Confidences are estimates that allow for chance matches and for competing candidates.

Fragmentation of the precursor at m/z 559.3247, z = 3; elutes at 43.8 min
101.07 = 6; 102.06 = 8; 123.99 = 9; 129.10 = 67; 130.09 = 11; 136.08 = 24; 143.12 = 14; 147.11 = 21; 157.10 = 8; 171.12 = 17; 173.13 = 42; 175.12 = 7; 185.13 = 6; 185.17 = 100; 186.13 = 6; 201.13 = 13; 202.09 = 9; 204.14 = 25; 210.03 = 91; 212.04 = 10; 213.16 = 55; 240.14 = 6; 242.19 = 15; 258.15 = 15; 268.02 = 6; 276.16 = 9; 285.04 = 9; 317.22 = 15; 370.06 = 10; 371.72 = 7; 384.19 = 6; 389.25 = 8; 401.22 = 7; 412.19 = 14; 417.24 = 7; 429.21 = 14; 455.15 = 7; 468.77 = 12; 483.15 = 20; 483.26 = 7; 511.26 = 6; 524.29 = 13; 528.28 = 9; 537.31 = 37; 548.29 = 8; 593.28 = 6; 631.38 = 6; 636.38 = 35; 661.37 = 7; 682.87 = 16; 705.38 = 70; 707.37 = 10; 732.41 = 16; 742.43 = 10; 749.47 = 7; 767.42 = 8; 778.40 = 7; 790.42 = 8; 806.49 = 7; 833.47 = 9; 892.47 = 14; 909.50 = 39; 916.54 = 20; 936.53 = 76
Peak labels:
E immonium	102.06
y1-H2O	129.10
y1-NH3	130.09
y1	147.11
a2	185.17
b2	213.16
y2-H2O	258.15
y2	276.16
y3	389.25
y8^2+	468.77
internal PHAEI	548.29
internal PHAEIL	661.37
y13^2+	682.87
y14^2+	732.41
y8	936.53
Putative peptide: LVVGASNVPHAEILEK
Est. probability: 0.90
Also possible: -
Molecular formula: C75H126N20O23; Monoisotopic mass: 1674.9305 Da; Precursor mass error: +13.0 ppm; Bond coverage: 6 of 15; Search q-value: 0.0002; Species: Brochothrix thermosphacta; Measured neutral mass: 1674.952 Da; Residues the ladder does not order: L1-V2, G4-V8, P9-I13

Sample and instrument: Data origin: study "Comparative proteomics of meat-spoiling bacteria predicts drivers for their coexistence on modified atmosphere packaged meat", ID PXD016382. Conditions of this sample: material: bacterial cells; medium: meat simulation medium; time: exponential growth phase. Enzyme: trypsin. Instrument: Q Exactive HF-X; fragmentation: HCD.